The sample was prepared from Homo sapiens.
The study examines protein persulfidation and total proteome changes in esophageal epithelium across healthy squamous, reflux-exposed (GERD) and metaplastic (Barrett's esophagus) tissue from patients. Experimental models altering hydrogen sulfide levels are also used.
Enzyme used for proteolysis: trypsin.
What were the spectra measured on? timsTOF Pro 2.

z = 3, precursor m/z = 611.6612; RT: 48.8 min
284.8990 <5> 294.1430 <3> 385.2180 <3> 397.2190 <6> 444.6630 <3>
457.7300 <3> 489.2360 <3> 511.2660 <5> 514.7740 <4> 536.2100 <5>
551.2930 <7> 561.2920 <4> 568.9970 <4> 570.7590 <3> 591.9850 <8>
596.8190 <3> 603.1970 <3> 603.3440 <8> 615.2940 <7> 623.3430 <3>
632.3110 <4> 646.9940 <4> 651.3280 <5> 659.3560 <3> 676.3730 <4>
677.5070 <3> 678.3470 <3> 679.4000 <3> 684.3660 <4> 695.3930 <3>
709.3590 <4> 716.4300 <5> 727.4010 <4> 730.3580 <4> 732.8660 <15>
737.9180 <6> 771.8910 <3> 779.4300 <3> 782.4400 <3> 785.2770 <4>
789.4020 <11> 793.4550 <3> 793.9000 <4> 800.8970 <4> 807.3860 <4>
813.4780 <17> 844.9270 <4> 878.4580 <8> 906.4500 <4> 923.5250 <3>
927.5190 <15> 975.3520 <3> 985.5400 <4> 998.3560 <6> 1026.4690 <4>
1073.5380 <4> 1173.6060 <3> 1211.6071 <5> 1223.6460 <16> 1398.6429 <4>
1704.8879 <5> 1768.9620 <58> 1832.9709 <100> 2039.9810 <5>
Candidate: RM[+15.9949]LDM[+15.9949]KVNPIQGLASK
How sure: 0.90
Alternative assignments: nothing close
Modifications: oxidation on M2 and oxidation on M5; Molecular formula: C77H137N23O24S2; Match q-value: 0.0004; From protein: Cytochrome c oxidase subunit 4 isoform 1, mitochondrial (COX4I1, P13073); Location: 144-159; Organism: Homo sapiens
Annotated peaks:
- y(6), 603.3440
- y(7), 716.4300
- y(8), 813.4780
- y(9), 927.5190
- b(6), 807.3860
- b(7), 906.4500
- b(5)-CH4SO, 615.2940
- a(7), 878.4580
- precursor, 1832.9709